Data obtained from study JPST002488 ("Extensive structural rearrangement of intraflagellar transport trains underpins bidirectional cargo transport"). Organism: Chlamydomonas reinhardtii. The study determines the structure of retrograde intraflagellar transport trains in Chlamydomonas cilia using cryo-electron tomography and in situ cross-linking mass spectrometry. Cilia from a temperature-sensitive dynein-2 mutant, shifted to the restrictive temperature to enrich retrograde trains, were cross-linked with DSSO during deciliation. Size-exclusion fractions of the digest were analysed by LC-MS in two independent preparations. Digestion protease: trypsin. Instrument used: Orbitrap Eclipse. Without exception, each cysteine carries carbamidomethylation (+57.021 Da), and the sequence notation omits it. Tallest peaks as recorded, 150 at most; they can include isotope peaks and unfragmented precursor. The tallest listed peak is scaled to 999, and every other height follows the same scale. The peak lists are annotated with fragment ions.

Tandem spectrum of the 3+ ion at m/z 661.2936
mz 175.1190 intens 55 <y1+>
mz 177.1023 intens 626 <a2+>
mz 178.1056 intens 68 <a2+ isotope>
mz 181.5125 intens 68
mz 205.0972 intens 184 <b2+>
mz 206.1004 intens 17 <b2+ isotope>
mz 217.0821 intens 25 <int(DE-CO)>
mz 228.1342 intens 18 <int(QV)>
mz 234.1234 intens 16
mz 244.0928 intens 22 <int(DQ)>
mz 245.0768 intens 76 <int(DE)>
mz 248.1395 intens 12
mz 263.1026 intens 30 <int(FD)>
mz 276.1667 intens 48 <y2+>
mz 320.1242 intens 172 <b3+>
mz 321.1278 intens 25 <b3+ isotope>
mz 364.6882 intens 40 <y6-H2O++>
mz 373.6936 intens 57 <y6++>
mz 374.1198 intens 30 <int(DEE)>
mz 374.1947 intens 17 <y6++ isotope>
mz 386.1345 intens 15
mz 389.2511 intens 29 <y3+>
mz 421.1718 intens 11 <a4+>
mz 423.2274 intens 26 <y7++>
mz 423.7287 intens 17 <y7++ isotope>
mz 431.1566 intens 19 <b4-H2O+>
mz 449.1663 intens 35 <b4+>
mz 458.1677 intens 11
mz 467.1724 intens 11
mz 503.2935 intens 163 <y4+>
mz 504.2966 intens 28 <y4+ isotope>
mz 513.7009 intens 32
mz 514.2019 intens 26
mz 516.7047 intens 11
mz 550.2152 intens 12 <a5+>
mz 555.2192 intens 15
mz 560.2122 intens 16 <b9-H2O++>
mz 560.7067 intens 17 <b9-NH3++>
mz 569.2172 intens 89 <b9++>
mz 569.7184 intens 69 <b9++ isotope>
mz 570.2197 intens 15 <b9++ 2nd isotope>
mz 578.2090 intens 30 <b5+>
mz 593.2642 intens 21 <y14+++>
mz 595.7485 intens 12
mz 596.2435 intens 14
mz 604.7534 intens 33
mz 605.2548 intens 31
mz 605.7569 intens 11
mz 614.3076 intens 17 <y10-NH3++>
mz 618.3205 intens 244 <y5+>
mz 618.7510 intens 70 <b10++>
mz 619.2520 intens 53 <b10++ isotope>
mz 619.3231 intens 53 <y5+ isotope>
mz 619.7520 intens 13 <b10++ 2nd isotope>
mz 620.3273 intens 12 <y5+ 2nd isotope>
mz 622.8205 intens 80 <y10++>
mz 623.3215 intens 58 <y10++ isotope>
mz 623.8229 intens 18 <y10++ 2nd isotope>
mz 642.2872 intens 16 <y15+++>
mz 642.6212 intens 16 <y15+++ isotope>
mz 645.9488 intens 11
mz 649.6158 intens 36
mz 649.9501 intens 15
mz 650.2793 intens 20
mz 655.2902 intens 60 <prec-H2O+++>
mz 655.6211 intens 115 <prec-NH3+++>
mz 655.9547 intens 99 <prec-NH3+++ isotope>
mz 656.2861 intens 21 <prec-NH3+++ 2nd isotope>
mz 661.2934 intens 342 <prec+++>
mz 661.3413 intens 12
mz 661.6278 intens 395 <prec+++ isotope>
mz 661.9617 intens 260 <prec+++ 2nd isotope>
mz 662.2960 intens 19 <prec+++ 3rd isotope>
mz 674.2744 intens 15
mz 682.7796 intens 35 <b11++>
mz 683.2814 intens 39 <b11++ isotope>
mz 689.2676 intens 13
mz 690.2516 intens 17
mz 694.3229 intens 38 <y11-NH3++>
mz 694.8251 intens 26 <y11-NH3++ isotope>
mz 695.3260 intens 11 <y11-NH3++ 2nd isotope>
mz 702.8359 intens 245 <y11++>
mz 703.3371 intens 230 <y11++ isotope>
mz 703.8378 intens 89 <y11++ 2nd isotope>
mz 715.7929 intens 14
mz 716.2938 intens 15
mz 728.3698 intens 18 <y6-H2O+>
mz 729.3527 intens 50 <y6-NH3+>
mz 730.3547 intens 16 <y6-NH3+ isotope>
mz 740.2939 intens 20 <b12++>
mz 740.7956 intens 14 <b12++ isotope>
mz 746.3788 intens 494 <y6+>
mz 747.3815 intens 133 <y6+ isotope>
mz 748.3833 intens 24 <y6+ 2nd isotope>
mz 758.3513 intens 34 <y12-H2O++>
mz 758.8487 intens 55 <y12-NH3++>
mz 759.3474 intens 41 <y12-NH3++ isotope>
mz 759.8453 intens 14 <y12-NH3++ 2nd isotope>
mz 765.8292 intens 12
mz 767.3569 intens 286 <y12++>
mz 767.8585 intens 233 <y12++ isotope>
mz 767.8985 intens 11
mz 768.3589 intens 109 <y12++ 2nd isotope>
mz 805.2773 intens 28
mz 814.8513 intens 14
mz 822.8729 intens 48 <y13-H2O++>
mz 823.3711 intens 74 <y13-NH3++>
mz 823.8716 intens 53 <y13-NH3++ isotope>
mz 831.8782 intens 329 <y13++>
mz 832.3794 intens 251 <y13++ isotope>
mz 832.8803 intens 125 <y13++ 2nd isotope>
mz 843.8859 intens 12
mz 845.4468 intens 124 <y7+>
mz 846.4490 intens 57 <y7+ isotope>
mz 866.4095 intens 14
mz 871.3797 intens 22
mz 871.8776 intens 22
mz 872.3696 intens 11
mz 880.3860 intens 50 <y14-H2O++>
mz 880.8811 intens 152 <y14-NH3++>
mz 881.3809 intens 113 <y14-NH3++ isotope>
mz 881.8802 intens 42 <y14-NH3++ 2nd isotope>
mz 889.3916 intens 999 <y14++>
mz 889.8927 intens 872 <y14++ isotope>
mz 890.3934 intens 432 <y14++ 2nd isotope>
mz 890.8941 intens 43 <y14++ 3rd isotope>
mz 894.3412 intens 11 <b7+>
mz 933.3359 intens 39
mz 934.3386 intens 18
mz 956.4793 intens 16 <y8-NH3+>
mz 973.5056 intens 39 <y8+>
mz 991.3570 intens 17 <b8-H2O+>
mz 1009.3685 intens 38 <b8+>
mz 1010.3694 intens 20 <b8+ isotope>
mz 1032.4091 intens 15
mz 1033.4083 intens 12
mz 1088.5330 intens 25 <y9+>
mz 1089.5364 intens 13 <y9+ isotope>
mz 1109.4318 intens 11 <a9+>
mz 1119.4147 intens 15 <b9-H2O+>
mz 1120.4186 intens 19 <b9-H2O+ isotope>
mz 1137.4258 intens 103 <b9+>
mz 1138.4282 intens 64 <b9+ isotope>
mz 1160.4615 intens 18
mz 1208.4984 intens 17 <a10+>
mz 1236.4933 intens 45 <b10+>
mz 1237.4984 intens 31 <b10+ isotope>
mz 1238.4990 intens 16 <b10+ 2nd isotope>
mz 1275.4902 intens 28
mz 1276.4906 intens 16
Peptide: GFDEECRDQVQDNLTR 99%
Modifications: only the fixed ones
Molecular formula: C79H124N26O32S
Precursor error: -0.3 ppm
Cleavages seen: 15 of 15
Protein: glutathione-disulfide reductase (CHLRE_06g262100v5, A0A2K3DMT3)
Organism: Chlamydomonas reinhardtii
Precursor neutral mass: 1980.859 Da